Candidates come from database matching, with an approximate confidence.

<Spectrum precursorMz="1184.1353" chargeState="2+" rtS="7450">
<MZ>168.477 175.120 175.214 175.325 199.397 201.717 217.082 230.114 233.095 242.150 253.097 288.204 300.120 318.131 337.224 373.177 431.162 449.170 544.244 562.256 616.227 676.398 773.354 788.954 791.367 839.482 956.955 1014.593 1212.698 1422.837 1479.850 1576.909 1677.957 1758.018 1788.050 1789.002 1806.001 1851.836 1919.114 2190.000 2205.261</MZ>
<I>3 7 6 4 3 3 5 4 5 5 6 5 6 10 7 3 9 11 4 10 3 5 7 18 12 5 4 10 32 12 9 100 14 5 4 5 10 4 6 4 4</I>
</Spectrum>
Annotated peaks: 175.120 = y1 +R; 288.204 = y2 +L; 676.398 = y6; 1014.593 = y9 +PQL; 1212.698 = y11 +PT; 1422.837 = y13 +PL; 1479.850 = y14 +G; 1576.909 = y15 +P; 788.954 = y15++; 1677.957 = y16 +T; 839.482 = y16++; 1806.001 = y17 +Q; 1919.114 = y18 +I; 217.082 = b2 +TD; 318.131 = b3 +T; 449.170 = b4 +M; 562.256 = b5 +I; 791.367 = b7 +QT; 1789.002 = y17-NH3; 300.120 = b3-H2O; 431.162 = b4-H2O; 544.244 = b5-H2O; 773.354 = b7-H2O; 230.114 = internal QT; 233.095 = internal TM; 242.150 = internal IQ
Rank 1: TDTMIQTPGPLPTPQLTSTVLR
How sure: very high
Lower-ranked matches: n/a
Formula: C103H175N27O34S; Error: +1.9 ppm; Share of listed intensity explained: 83%; Backbone bonds with an ion: 13 of 21; Protein: Cohesin subunit SA-1 (Stag1, Q9D3E6); Location: 1102-1123; Order not fixed by the main ion series: T1-D2, P10-L11, P12-T13, P14-L16, T17-V20

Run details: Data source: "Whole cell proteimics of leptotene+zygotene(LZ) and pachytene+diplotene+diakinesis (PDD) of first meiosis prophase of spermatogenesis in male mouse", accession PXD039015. Organism of origin: Mus musculus. Digestion protease: trypsin. MS/MS on Q Exactive Plus, fragmentation by HCD.